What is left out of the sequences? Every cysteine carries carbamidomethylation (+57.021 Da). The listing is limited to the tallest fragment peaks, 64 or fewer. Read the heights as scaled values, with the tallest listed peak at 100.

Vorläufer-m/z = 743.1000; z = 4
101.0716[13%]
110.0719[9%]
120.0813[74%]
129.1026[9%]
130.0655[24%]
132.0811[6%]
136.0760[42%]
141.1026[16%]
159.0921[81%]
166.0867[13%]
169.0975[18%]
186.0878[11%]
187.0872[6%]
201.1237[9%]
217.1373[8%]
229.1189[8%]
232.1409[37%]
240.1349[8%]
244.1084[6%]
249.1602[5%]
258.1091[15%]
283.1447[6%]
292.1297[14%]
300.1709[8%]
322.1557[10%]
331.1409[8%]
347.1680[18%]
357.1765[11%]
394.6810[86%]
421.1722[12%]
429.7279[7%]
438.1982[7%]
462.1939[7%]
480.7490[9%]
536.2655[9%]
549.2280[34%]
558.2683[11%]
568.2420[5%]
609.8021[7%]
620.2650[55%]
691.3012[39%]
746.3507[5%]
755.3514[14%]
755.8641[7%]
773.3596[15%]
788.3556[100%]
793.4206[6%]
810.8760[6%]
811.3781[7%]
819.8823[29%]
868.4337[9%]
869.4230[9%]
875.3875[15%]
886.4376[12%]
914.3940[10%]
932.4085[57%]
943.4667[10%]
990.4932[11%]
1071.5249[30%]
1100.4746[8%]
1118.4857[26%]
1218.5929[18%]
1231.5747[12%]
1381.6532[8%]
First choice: FSSHVGGTLGQFYQEVLWGSPAASDDGR with an M+1 precursor (confidence 0.50) or FSSHVGGTLGQFYQ[Deamidated]EVLWGSPAASDDGR (confidence 0.40)
Either deamidation, or the instrument picked a heavier isotope.
Species: Homo sapiens
Precursor neutral mass: 2968.371 Da (M+1 peak)
Annotation under the best match:
232.1409 y2
347.1680 y3
462.1939 y4
549.2280 y5
620.2650 y6
691.3012 y7
788.3556 y8
394.6810 y8++
875.3875 y9
438.1982 y9++
932.4085 y10
1118.4857 y11
1231.5747 y12
558.2683 b5
773.3596 b8
886.4376 b9
943.4667 b10
1071.5249 b11
536.2655 b11++
1218.5929 b12
609.8021 b12++
1381.6532 b13
819.8823 b15++
869.4230 b16++
914.3940 y10-H2O
1100.4746 y11-H2O
868.4337 b9-H2O
746.3507 b14-H2O++
810.8760 b15-H2O++
141.1026 internal-PA-CO
169.0975 internal-PA
186.0878 internal-GQ
201.1237 internal-EV-CO
229.1189 internal-EV
240.1349 internal-PAA
244.1084 internal-WG
258.1091 internal-QE
292.1297 internal-YQ
300.1709 internal-LW
331.1409 internal-WGS
357.1765 internal-QEV
421.1722 internal-YQE
568.2420 internal-FYQE
101.0716 Q immonium
110.0719 H immonium
120.0813 F immonium
136.0760 Y immonium
159.0921 W immonium
811.3781 b15-H2O++ isotope

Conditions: Sample: Homo sapiens. Experimental condition: material: blood plasma. Digestion enzyme: trypsin. Fragmentation by HCD.